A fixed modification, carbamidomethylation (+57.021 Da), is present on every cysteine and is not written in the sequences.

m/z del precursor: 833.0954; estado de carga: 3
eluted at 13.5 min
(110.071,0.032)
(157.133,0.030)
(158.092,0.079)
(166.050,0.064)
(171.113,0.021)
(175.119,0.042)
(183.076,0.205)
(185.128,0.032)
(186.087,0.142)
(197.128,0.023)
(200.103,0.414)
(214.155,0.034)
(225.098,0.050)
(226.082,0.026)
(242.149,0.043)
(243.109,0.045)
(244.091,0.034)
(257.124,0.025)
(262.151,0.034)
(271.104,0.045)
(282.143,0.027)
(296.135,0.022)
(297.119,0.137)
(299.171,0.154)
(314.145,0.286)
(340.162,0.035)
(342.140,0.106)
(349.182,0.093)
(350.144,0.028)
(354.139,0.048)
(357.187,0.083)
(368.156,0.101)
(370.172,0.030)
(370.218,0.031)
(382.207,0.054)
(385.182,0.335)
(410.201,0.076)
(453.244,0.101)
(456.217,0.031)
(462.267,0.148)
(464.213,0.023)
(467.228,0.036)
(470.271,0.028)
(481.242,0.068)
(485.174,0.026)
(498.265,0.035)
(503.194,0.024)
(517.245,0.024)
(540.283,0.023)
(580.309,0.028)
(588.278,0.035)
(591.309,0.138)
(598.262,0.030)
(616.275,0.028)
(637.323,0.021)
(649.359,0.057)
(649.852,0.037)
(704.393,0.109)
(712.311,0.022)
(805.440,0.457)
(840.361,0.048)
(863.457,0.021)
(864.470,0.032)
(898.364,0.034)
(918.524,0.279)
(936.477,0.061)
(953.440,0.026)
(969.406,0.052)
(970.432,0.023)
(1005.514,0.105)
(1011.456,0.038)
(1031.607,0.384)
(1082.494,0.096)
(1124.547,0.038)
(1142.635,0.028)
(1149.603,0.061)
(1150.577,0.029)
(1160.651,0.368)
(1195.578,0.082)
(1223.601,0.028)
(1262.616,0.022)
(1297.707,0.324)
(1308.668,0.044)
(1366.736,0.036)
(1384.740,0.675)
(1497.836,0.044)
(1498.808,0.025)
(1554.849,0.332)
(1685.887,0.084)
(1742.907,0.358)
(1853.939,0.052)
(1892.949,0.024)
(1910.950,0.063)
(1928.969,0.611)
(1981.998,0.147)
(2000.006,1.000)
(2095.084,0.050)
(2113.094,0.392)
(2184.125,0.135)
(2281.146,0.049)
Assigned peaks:
175.119 y1
262.151 y2
349.182 y3
462.267 y4
591.309 y5
704.393 y6
805.440 y7
918.524 y8
1031.607 y9
1160.651 y10
1297.707 y11
649.359 y11++
1384.740 y12
1497.836 y13
1554.849 y14
1685.887 y15
1742.907 y16
936.477 y17++
1928.969 y18
2000.006 y19
2113.094 y20
2184.125 y21
200.103 b2
314.145 b3
385.182 b4
498.265 b5
158.092 y1-NH3
1142.635 y10-H2O
1366.736 y12-H2O
1853.939 y17-H2O
1910.950 y18-H2O
1981.998 y19-H2O
2095.084 y20-H2O
2281.146 y22-NH3
183.076 b2-NH3
296.135 b3-H2O
297.119 b3-NH3
368.156 b4-NH3
481.242 b5-NH3
357.187 a4
470.271 a5
157.133 internal-AI-CO
171.113 internal-GI
185.128 internal-AI
186.087 internal-NA
225.098 internal-SH
226.082 internal-GEG-H2O
242.149 internal-IAG
243.109 internal-QN
244.091 internal-GEG
299.171 internal-NAI
354.139 internal-SHE
467.228 internal-ISHE
110.071 imm. H
Hits: {"AQNAIAGEGMGISHELITLEISSR": 0.99}
Modified residues: none | Explained intensity: 83% | Backbone bonds with an ion: 22 of 23 | Precursor neutral mass: 2496.264 Da | Residues whose order the peaks leave open: A1-Q2

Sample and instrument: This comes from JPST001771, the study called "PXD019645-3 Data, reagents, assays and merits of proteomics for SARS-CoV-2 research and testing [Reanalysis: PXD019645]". Cell lysates digested, peptides fractionated into many fractions (possibly stable isotope labelled), analysed by LC-MS/MS on an Orbitrap Fusion Lumos; reanalysed with MaxQuant. The sample: material: cells. Proteolysis was carried out with trypsin. The spectra were recorded on Orbitrap Fusion Lumos.